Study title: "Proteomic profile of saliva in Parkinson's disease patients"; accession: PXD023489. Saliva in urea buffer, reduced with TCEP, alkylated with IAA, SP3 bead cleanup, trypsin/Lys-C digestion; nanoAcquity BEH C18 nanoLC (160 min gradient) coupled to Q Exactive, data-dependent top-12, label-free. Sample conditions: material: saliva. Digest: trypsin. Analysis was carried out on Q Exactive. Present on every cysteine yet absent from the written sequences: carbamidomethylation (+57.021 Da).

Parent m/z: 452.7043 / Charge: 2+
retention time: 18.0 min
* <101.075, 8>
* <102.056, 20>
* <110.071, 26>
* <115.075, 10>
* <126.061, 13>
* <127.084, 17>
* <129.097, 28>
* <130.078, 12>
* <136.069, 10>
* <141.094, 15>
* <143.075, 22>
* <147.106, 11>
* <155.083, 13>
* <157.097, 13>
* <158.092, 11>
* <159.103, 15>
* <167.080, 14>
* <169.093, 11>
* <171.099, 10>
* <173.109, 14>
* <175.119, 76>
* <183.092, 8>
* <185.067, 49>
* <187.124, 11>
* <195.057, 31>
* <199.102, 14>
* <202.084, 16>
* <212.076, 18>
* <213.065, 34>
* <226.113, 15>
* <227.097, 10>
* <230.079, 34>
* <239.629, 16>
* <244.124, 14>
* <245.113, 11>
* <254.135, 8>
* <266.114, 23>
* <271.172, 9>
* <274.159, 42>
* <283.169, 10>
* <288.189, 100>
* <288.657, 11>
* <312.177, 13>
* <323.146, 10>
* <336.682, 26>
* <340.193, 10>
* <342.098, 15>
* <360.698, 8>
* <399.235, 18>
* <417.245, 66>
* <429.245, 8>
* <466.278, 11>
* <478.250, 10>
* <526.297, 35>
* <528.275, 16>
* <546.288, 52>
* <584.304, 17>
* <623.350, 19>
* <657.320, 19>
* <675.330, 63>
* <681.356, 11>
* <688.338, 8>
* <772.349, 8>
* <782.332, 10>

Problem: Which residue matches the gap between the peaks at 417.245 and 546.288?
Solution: Between the peaks lies a gap of 129.043, matching glutamate (E), for which the residue mass is 129.043.

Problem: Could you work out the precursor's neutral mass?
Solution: Mass (neutral) 903.394 Da, computed as (m/z − 1.00728) × 2.

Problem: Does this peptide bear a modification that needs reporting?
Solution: Negative.

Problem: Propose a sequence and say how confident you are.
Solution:
#1 DNEEEIR, 0.95

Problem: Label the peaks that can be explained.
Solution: [(175.119, "y1"), (417.245, "y3"), (675.330, "y5"), (546.288, "y4"), (230.079, "b2"), (102.056, "E immonium"), (657.320, "y5-H2O"), (399.235, "y3-H2O"), (202.084, "a2"), (528.275, "y4-H2O"), (158.092, "y1-NH3"), (772.349, "y6-NH3")]

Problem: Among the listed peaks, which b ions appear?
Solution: b2.

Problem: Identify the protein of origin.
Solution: Calmodulin-like protein 3 (CALML3, P27482), residues 81 to 87.

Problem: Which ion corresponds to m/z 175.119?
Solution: The ion y1 gives the peak at m/z 175.119; it corresponds to the last residue (R), charge 1+.